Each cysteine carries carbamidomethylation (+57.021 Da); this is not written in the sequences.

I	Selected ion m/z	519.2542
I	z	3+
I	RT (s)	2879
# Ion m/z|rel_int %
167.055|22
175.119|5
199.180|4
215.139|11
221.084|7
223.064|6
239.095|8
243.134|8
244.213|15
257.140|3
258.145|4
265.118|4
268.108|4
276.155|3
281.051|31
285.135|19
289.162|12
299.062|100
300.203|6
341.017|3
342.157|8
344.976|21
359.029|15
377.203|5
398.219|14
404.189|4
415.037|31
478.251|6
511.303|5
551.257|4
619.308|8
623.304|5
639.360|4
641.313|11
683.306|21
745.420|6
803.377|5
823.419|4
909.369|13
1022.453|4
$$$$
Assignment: FHIIQEM(+15.99)YTTEK
P(correct): 0.99
PTMs: oxidation on M7
Formula: C70H106N16O22S
Mass error: +1.2 ppm
Share of listed intensity explained: 17%
Bond coverage: 8 of 11
Protein: Rho guanine nucleotide exchange factor, putative (EHI_039480, C4M8C8)
Taxon: Entamoeba histolytica
Order not fixed by the main ion series: F1-H2, E6-M7, E11-K12
Assigned peaks:
257.140	a2
258.145	y2-18
276.155	y2
285.135	b2
377.203	y3
398.219	b3
478.251	y4
511.303	b4
623.304	y5-18
639.360	b5
641.313	y5

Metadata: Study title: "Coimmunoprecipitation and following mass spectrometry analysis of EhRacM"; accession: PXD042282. This sample is of Entamoeba histolytica HM-1:IMSS origin. Experimental condition: strain: HM-1:IMSS; material: trophozoites; genotype: HA-EhRacM overexpression; treatment: DSP crosslinking; medium: BIS medium; extract: anti-HA co-immunoprecipitation eluate. enzyme=trypsin. Tandem mass spectra were obtained on Orbitrap Fusion Lumos.